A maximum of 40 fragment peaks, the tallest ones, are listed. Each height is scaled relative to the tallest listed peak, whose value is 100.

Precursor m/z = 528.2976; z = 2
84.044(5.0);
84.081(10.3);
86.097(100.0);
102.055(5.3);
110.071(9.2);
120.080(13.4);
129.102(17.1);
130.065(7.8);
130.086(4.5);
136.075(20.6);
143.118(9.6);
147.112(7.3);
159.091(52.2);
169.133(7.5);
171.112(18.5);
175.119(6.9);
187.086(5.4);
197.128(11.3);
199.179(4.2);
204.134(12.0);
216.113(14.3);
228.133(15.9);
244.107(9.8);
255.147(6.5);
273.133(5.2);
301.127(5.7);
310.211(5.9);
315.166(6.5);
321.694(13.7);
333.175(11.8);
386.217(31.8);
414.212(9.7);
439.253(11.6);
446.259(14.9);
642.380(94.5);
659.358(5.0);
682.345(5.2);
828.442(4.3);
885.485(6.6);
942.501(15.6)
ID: LGGWPVLEGK
Assignment confidence: high, 99%
PTMs: none
Monoisotopic mass: 1054.5811 Da
Bonds covered: 8 of 9
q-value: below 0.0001
Source protein: Membrane metallo-endopeptidase-like 1 (A0A7M7H6E2)
Species: Nasonia vitripennis
Stretches of unproven order: P5-V6
Annotation:
84.044 → imm E-H2O
84.081 → imm K-NH3
86.097 → imm L/I
102.055 → imm E
129.102 → y1-H2O
130.086 → y1-NH3
143.118 → a2
147.112 → y1
159.091 → imm W
169.133 → int PV-CO
171.112 → b2
197.128 → int PV
204.134 → y2
216.113 → int GW-CO
228.133 → b3
244.107 → int GW
301.127 → int GGW
310.211 → int PVL
315.166 → y3-H2O
321.694 → y6++
333.175 → y3
386.217 → a4
414.212 → b4
439.253 → int PVLE
446.259 → y4
642.380 → y6
885.485 → y8
942.501 → y9

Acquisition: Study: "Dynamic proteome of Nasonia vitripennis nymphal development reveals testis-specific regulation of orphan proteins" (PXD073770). organism=Nasonia vitripennis. Proteomic profiling of heads, legs and testes of Nasonia vitripennis males across four successive pupal stages (white, red-eyed white, bicolor, black nymph), with a focus on testis differentiation. Each tissue and stage was sampled as three independent pools of 64 wasps. The proteins underwent trypsin digestion. The mass spectrometer was Q Exactive HF.